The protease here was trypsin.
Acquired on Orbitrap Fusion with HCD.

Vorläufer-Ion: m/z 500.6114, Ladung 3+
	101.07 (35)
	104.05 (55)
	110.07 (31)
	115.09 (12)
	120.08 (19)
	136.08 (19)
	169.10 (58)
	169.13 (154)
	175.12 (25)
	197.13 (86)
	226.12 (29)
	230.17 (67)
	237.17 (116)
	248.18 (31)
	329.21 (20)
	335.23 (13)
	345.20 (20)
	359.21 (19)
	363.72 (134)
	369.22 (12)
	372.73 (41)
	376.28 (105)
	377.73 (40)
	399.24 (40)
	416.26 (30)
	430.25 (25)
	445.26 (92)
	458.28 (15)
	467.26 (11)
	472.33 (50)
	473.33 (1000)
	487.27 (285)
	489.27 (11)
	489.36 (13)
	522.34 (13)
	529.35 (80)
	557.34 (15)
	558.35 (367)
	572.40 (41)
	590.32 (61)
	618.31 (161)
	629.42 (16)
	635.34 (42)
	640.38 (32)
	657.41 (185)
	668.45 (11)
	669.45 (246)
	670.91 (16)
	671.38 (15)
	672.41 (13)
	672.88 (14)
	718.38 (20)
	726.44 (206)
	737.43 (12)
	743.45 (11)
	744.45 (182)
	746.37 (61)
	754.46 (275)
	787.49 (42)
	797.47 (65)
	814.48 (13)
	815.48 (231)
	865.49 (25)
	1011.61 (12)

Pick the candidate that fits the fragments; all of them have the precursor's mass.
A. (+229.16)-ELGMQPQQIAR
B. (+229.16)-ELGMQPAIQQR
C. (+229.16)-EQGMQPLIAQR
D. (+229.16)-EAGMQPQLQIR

Option D, (+229.16)-EAGMQPQLQIR. Matching b and y ions: 2 for A, 2 for B, 3 for C and 11 for D.

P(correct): 99%
Peak assignments: immonium Q (101.07); immonium M (104.05); y1 (175.12); intact tag (230.17); y5^2 (329.21); b1 (359.21); y6-17^2 (369.22); y6^2 (377.73); y3-17 (399.24); y3 (416.26); b2 (430.25); QPQL internal (467.26); b3 (487.27); y4 (529.35); a4 (590.32); b4 (618.31); y5-17 (640.38); a5 (718.38); y6-17 (737.43); b5 (746.37); y6 (754.46); y7-17 (865.49)